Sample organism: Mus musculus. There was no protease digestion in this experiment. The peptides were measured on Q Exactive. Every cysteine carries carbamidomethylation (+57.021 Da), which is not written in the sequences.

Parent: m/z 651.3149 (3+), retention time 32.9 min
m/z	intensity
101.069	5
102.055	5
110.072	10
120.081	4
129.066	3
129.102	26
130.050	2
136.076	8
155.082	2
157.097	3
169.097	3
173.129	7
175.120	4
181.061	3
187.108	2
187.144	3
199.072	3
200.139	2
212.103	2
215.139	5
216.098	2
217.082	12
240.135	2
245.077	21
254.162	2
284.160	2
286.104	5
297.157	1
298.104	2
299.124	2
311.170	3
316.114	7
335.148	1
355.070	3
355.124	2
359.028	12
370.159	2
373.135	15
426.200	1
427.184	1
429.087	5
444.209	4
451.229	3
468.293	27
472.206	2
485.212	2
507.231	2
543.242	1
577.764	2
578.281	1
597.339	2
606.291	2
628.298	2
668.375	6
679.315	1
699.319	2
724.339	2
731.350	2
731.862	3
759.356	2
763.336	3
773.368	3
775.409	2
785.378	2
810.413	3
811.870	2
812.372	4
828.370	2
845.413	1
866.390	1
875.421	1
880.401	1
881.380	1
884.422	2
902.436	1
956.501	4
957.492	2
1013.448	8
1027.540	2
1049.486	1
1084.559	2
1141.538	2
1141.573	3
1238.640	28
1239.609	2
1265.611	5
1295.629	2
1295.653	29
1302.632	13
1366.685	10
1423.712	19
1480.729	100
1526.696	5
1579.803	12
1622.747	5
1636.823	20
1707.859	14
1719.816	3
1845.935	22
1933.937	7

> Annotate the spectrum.
y(2) = 215.139, y(4) = 468.293, y(5) = 597.339, y(6) = 668.375, y(8) = 956.501, y(9) = 1027.540, y(10) = 1084.559, y(11) = 1141.573, y(12) = 1238.640, y(13) = 1295.653, y(14) = 1366.685, y(15) = 1423.712, y(16) = 1480.729, y(17) = 1579.803, y(18) = 1636.823, y(19) = 1707.859, b(2) = 245.077, b(3) = 316.114, b(4) = 373.135, b(5) = 472.206, y(16)-H2O²⁺ = 731.862, b(3)-H2O = 298.104, b(4)-H2O = 355.124, a(2) = 217.082, a(5) = 444.209, internal-AG = 129.066, internal-GV-CO = 129.102, internal-GP = 155.082, internal-GV = 157.097, internal-KA = 200.139, internal-GPG = 212.103, internal-PR = 254.162, immonium E = 102.055

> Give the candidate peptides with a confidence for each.
DEAGVGGAGPGGACKAEPRPV - secure, 99%

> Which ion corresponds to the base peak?
The peak at m/z 1480.729 comes from y(16), that is, the last 16 residues (GGAGPGGACKAEPRPV), charge 1+.